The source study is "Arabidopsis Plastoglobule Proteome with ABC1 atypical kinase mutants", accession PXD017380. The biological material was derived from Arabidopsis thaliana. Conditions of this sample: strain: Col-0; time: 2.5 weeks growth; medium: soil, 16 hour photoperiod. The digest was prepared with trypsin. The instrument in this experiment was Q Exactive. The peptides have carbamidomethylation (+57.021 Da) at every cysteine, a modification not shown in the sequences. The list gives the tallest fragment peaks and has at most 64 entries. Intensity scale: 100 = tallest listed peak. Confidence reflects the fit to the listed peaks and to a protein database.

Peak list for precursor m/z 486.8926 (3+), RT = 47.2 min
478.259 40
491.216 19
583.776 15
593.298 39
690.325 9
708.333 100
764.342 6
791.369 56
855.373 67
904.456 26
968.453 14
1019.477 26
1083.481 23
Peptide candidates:
1. DLFDIM[Oxidation]DDW[Trp->Kynurenin]LR (85%)
Modified residues: oxidation on M6 and oxidation to kynurenine on W9
Chemical formula: C64H95N15O22S
Theoretical neutral mass: 1457.6497 Da
Precursor mass error: +4.3 ppm
Share of listed intensity explained: 77%
Bond coverage: 4 of 10
Protein: Photosystem II D2 protein (psbD, P56761)
Organism: Arabidopsis thaliana
Residues whose order the peaks leave open: D1-F3, D7-R11
Fragment ions: 708.33 -> y5, 855.37 -> y6, 968.45 -> y7, 1083.48 -> y8, 491.22 -> b4, 690.33 -> y5-H2O, 791.37 -> y6-CH4SO, 904.46 -> y7-CH4SO, 1019.48 -> y8-CH4SO